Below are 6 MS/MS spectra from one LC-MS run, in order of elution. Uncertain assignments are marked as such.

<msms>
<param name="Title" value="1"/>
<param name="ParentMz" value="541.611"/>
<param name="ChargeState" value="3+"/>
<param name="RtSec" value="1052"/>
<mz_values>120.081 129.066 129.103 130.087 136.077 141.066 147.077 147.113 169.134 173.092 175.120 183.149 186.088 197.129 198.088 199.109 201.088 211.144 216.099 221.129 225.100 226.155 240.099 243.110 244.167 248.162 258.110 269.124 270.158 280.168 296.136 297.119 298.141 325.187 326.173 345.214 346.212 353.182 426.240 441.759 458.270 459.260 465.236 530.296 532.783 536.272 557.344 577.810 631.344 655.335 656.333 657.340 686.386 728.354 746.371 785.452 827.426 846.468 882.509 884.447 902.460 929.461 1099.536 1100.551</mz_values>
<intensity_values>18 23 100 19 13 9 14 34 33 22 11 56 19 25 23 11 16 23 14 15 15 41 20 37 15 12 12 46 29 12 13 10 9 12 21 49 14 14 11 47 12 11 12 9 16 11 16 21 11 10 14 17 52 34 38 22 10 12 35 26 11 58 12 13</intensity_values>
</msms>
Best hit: unidentified

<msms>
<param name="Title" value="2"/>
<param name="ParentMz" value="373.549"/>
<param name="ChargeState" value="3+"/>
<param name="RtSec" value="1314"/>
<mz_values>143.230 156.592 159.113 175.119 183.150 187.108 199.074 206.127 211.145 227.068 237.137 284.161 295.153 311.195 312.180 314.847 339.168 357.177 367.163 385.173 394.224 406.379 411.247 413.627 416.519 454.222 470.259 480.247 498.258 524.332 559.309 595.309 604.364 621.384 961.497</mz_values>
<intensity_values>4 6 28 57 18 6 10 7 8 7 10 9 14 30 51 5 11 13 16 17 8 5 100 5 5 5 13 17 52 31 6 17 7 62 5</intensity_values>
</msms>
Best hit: SVS(-h2o)ELPIVHR (confidence 0.65) or SVSE(-h2o)LPIVHR (confidence 0.15) or S(-h2o)VSELPIVHR (confidence 0.05)
What each peak is (best match):
y1	175.119
y2	312.180
y2++	156.592
y3	411.247
y3++	206.127
y4	524.332
y5	621.384
y5++	311.195
b2	187.108
b4	385.173
b5	498.258
b6	595.309
y2-NH3	295.153
y3-NH3	394.224
b4-H2O	367.163
b5-H2O	480.247
a2	159.113
a4	357.177
a5	470.259
int(LP-CO)	183.150
int(S(-h2o)E)	199.074
int(LP)	211.145
int(VH)	237.137

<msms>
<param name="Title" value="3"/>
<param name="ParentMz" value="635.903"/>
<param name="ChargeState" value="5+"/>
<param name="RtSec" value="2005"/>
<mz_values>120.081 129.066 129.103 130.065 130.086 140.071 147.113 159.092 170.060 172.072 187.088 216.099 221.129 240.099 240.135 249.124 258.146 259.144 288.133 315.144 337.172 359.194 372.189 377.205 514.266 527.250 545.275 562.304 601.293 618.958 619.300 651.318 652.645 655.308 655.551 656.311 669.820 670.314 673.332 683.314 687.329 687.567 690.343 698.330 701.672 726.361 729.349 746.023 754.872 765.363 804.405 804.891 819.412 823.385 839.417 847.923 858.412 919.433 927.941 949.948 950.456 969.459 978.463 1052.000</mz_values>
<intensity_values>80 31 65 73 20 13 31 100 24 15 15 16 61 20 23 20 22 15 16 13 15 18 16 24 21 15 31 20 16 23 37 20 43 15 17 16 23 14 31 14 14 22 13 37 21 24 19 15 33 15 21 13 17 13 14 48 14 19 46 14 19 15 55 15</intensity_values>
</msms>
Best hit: KETWQQGNTFTC(cam)SVLH(cam)EGLHNHHTEK (confidence 0.45) or KETWQQGNTFTC(cam)SVLHEGLH(cam)NHHTEK (confidence 0.20) or KETWQQGNTFTC(cam)SVLHE(cam)GLHNHHTEK (confidence 0.05) or other (confidence 0.30)
What each peak is (best match):
y1	147.113
y3	377.205
y4	514.266
y5	651.318
y6	765.363
y10++	601.293
y11++	698.330
y12++	754.872
y13++	804.405
y14++	847.923
y15++	927.941
y15+++	618.958
y16++	978.463
y16+++	652.645
y17++	1052.000
y17+++	701.672
b2	258.146
b3	359.194
b4	545.275
b5	673.332
b5++	337.172
b7	858.412
y1-H2O	129.103
y1-NH3	130.086
y4-NH3++	249.124
y14-NH3++	839.417
y15-NH3++	919.433
y16-H2O++	969.459
b2-H2O	240.135
b5-NH3	656.311
int(GN)	172.072
int(NT)	216.099
int(TW)	288.133
int(WQ)	315.144
immonium F	120.081
immonium W	159.092

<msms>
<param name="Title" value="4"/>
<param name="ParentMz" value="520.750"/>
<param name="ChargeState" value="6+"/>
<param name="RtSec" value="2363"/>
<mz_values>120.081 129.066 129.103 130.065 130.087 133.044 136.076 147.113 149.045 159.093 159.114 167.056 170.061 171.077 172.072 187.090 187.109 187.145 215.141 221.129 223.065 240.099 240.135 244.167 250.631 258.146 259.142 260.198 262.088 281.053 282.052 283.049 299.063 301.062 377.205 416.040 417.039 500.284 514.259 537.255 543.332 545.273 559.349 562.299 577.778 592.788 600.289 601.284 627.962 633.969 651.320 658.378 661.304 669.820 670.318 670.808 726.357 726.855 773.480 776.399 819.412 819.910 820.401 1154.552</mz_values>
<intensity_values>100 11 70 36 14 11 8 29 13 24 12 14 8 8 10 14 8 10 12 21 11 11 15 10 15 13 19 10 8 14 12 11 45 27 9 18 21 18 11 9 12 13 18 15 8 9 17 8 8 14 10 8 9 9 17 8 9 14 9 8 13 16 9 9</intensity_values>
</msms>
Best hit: KETWQQGNTFTC(cam)SVLHEGLHNHHTEK via the M+1 peak (confidence 0.85) or other (confidence 0.15)
Mods: carbamidomethylation on C12
Share of listed intensity explained: 41%
Residues the ladder does not order: K1-E2, T3-W4, Q5-T9, F10-C12, S13-V14, E17-N21, T24-E25
What each peak is:
y1	147.113
y3	377.205
y4	514.259
y5	651.320
y10++	601.284
y11++	669.820
y12++	726.357
y14++	819.412
b2	258.146
b4	545.273
b9++	537.255
y1-H2O	129.103
y1-NH3	130.087
b2-H2O	240.135
immonium F	120.081
immonium C(cam)	133.044
immonium W	159.093
y11++ iso1	670.318
y12++ iso1	726.855
y14++ iso1	819.910

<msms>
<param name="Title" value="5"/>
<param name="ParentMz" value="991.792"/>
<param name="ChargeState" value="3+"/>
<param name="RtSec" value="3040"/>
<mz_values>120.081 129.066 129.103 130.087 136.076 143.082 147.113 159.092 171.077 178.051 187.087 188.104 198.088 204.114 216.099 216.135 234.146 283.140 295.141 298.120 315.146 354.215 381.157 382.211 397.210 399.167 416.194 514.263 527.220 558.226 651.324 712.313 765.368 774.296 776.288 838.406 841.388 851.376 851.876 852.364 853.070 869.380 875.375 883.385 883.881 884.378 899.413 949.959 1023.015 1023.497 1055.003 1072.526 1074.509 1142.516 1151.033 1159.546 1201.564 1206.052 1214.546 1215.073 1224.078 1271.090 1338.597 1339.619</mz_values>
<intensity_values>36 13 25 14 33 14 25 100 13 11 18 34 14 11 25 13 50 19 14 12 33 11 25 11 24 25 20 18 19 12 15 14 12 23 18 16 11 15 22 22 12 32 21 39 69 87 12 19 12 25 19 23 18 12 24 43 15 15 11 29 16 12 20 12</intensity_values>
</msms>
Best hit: ETWQQGN(-nh3)TFTC(cam)SVLHEGLHNHHTEK (confidence 0.20) or ETWQQ(-nh3)GNTFTC(cam)SVLHEGLHNHHTEK (confidence 0.20) or other (confidence 0.60)
What each peak is (best match):
y1	147.113
y4	514.263
y5	651.324
y6	765.368
y9	1072.526
y10	1201.564
y15++	899.413
y16++	949.959
y17++	1023.497
y20++	1151.033
y21++	1215.073
y1-H2O	129.103
y1-NH3	130.087
y20-NH3++	1142.516
y21-H2O++	1206.052
b3-H2O	399.167
b4-H2O	527.220
b6-H2O	712.313
int(TWQ)	416.194
immonium F	120.081
immonium W	159.092

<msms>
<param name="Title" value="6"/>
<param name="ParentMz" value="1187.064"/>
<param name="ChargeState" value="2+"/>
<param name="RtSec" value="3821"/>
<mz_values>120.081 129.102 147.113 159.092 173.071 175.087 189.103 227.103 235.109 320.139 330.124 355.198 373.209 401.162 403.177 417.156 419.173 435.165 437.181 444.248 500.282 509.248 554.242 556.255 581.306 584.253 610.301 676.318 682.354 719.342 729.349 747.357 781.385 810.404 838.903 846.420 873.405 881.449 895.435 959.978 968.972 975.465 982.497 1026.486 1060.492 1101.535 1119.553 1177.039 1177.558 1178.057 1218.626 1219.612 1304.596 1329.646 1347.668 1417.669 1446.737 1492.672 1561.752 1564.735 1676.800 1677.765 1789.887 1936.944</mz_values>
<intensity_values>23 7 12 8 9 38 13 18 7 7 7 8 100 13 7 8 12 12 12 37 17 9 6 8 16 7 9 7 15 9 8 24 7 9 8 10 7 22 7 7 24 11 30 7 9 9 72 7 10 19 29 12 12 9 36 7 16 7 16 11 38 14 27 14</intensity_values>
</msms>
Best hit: FSW(ox)FIDDVEVHTAQTHAPEK (confidence 0.90)
Mods: oxidation on W3
Share of listed intensity explained: 69%
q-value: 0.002
Residues the ladder does not order: F1-S2, P18-E19
What each peak is:
y1	147.113
y3	373.209
y4	444.248
y5	581.306
y6	682.354
y7	810.404
y8	881.449
y9	982.497
y10	1119.553
y11	1218.626
y12	1347.668
y13	1446.737
y14	1561.752
y14++	781.385
y15	1676.800
y15++	838.903
y16	1789.887
y16++	895.435
y17	1936.944
y17++	968.972
b2	235.109
b3	437.181
b4	584.253
b12	1492.672
y1-H2O	129.102
y3-H2O	355.198
y10-H2O	1101.535
y12-H2O	1329.646
y17-H2O++	959.978
b3-H2O	419.173
a4	556.255
parent-H2O++	1178.057
int(PE)	227.103
immonium F	120.081
immonium W	159.092

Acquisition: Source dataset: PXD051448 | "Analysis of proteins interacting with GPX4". The sample is from Homo sapiens. Cells lysed in NP40 buffer with protease/phosphatase inhibitors; 250 µg lysate incubated with anti-Flag magnetic beads, washed, bound proteins resolved by SDS-PAGE; LC-MS/MS on LTQ Orbitrap. Experimental condition: strain: A375; material: cell lysate; genotype: empty vector; extract: anti-Flag immunoprecipitation. Digestion enzyme: trypsin. The mass spectrometer used was LTQ Orbitrap, with HCD as the fragmentation method.